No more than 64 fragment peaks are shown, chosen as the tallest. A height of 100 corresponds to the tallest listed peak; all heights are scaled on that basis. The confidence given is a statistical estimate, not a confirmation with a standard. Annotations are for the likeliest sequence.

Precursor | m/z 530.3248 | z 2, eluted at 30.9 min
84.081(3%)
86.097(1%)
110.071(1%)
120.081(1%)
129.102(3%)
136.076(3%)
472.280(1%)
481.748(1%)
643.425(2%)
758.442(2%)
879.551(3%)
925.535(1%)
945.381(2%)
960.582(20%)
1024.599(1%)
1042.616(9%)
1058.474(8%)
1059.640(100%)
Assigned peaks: y6 at 643.425, b6 at 758.442, y8-NH3 at 879.551, b8-NH3 at 925.535, p at 1059.640, imm K-NH3 at 84.081, imm L/I at 86.097, imm Y at 136.076
Assignment: YPRKGRIAV
Reliability: 0.90
Close rivals: none
Chemical formula: C48H82N16O11
Monoisotopic mass: 1058.6349 Da
Precursor error: +0.1 ppm
Bonds covered: 2 of 8
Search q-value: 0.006
Precursor neutral mass: 1058.635 Da

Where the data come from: Source species: Homo sapiens. The sample: extract: MHC class I immunoprecipitated peptides. Digestion enzyme: none used. Spectrometer: orbitrap.